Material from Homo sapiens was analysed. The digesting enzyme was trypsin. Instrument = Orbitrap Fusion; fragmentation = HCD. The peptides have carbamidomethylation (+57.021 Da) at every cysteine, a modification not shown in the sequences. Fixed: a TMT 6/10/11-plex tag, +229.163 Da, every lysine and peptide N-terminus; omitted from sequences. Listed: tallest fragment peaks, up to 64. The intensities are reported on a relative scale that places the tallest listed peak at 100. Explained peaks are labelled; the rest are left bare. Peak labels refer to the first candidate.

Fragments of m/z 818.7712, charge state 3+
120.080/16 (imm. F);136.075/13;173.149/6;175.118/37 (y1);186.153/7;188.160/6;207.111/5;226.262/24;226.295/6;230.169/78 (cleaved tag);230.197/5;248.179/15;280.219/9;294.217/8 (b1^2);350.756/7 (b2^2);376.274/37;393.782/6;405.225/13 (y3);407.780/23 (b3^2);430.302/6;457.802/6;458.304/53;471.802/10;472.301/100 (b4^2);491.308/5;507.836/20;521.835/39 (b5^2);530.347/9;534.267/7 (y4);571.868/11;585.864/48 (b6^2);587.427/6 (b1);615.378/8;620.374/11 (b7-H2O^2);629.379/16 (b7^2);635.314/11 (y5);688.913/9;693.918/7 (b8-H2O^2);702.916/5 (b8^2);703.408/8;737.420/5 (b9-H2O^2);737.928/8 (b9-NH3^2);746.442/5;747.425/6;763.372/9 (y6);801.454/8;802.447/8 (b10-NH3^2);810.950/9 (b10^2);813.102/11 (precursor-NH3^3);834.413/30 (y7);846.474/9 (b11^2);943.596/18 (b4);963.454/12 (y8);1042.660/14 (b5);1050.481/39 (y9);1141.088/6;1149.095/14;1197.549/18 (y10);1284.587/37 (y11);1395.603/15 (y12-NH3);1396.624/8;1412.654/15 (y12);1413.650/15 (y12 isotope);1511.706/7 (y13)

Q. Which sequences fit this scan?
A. KLNEVQSFSEAQTEMVR
Assignment confidence: 99%